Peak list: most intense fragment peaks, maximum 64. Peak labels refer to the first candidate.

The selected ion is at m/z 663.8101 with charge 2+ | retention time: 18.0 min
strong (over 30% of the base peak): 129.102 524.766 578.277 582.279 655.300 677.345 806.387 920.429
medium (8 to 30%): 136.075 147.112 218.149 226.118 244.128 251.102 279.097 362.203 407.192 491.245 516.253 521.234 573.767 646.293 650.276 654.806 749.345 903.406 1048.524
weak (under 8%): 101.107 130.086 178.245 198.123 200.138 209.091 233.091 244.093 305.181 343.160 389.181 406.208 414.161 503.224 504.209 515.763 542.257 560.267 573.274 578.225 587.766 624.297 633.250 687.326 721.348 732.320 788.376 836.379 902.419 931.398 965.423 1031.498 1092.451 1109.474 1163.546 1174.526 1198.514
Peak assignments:
y1 +K 147.112
y2 +A 218.149
y3 +S 305.181
y4 +G 362.203
y5 +E 491.245
y6 +S 578.277
y7 +V 677.345
y8 +E 806.387
y9 +N 920.429
y10 +K 1048.524
y10 2+ 524.766
y11 +D 1163.546
y11 2+ 582.279
b2 +YD 279.097
b3 +K 407.192
b4 +N 521.234
b5 +E 650.276
b6 +V 749.345
b7 +S 836.379
b8 +E 965.423
b10 +GS 1109.474
y1-H2O 129.102
y1-NH3 130.086
y2-H2O 200.138
y6-H2O 560.267
y8-H2O 788.376
y9-H2O 902.419
y9-NH3 903.406
y10-NH3 1031.498
y10-H2O 2+ 515.763
y10-NH3 2+ 516.253
y11-H2O 2+ 573.274
y11-NH3 2+ 573.767
b3-H2O 389.181
b4-H2O 503.224
b4-NH3 504.209
b5-NH3 633.250
b6-NH3 732.320
b10-NH3 1092.451
a2 251.102
a6 721.348
parent-H2O 2+ 654.806
parent-NH3 2+ 655.300
internal NE 244.093
internal DK 244.128
internal NEV 343.160
immonium K 101.107
immonium Y 136.075
Peptide candidates:
1. YDKNEVSEGSAK (confidence 99%)
Mods: none | Calculated monoisotopic mass: 1325.6099 Da | Explained intensity: 92% | Backbone bonds with an ion: 11 of 11 | Protein's organism: Prevotella intermedia | Residues the ladder does not order: none

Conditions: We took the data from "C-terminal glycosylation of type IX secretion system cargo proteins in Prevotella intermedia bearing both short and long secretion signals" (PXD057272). The sample originates from Prevotella intermedia ATCC 25611 = DSM 20706. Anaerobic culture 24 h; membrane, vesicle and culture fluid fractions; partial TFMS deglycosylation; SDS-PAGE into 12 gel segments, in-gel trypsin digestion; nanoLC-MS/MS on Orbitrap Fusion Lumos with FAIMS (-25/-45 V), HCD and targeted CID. Conditions of this sample: strain: ATCC 25611; medium: brain-heart infusion and tryptic soy broth with hemin, vitamin K and cysteine; time: 24 h growth. Enzyme: trypsin. Which instrument and fragmentation? Orbitrap Fusion Lumos and HCD.